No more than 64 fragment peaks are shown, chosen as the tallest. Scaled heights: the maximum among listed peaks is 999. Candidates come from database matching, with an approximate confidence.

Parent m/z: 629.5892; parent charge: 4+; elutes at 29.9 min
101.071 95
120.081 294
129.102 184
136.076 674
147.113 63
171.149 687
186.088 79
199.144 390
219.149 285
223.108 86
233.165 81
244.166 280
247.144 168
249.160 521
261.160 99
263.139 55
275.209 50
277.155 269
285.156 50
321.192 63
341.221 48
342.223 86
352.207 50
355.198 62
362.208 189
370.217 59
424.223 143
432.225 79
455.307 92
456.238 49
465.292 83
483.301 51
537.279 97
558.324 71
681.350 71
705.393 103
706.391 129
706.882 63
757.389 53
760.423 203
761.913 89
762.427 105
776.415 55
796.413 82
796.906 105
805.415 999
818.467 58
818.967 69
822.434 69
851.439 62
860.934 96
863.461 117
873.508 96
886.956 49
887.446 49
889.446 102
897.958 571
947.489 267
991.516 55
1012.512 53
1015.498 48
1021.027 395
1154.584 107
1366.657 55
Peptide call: VVYIFVGQPTEKYQSAFGKEPK - 0.99
Modified residues: none; Molecular formula: C119H179N27O33; Share of listed intensity explained: 80%; Bonds covered: 13 of 21; Protein: Biopolymer transport protein ExbD/TolR (Celly_1829, F0RC18); Taxon: Cellulophaga lytica; Order not fixed by the main ion series: G7-Q8, P9-K12, S15-A16, G18-E20
Labelled peaks:
| m/z | ion |
|---|---|
| 147.113 | y1 |
| 244.166 | y2 |
| 558.324 | y5 |
| 705.393 | y6 |
| 863.461 | y8 |
| 991.516 | y9 |
| 1154.584 | y10 |
| 805.415 | y14 2+ |
| 537.279 | y14 3+ |
| 897.958 | y16 2+ |
| 947.489 | y17 2+ |
| 1021.027 | y18 2+ |
| 199.144 | b2 |
| 362.208 | b3 |
| 129.102 | y1-H2O |
| 355.198 | y3-H2O |
| 796.413 | y14-H2O 2+ |
| 796.906 | y14-NH3 2+ |
| 860.934 | y15-NH3 2+ |
| 889.446 | y16-NH3 2+ |
| 1012.512 | y18-NH3 2+ |
| 171.149 | a2 |
| 186.088 | GQ internal |
| 219.149 | FV-CO internal |
| 233.165 | IF-CO internal |
| 247.144 | FV internal |
| 249.160 | YI-CO internal |
| 261.160 | IF internal |
| 263.139 | VY internal |
| 277.155 | YI internal |
| 285.156 | VGQ internal |
| 424.223 | YIF internal |
| 432.225 | FVGQ internal |
| 101.071 | imm. Q |
| 120.081 | imm. F |
| 136.076 | imm. Y |

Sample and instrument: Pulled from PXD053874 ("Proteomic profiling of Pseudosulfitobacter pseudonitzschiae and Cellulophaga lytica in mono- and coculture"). Species in the dataset: Cellulophaga lytica and Pseudosulfitobacter pseudonitzschiae. Sample conditions: material: cells from agar colonies; medium: RMAR agar (1.2% agar). The proteins had been digested by trypsin. Which instrument and fragmentation? Orbitrap Exploris 480 and HCD.